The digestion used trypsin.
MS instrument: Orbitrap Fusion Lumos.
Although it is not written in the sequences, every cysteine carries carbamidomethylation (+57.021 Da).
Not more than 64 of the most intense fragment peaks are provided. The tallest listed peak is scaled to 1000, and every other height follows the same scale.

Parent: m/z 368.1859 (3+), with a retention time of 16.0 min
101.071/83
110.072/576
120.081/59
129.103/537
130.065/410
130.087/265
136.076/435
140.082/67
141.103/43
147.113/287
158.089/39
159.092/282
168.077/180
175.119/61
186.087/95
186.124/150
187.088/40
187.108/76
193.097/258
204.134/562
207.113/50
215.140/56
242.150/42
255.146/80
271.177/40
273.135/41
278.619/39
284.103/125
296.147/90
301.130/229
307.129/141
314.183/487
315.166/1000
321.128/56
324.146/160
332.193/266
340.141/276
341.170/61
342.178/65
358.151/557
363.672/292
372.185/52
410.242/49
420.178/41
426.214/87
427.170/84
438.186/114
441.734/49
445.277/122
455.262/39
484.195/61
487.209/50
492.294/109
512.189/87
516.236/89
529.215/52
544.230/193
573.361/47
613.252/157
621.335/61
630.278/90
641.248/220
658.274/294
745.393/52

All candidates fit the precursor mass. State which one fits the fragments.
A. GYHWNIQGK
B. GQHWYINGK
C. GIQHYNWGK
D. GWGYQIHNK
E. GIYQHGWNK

Answer: A (GYHWNIQGK). Matched ions (b and y): 9 for A, 3 for B, 2 for C, 2 for D and 1 for E.

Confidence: high, 99%
Interpreted peaks:
101.07: imm Q
110.07: imm H
129.10: y1-H2O
130.09: y1-NH3
136.08: imm Y
147.11: y1
158.09: y3-NH3^2
159.09: imm W
186.09: internal QG
186.12: y2-H2O
187.11: y2-NH3
193.10: a2
204.13: y2
242.15: internal IQ
273.14: internal YH-CO
301.13: internal YH
314.18: y3-H2O
315.17: y3-NH3
321.13: b5-NH3^2
324.15: internal HW
332.19: y3
340.14: b3-H2O
358.15: b3
438.19: internal HWN
441.73: y7^2
445.28: y4
487.21: internal YHW
516.24: a4
544.23: b4
630.28: a5
641.25: b5-NH3
658.27: b5
745.39: y6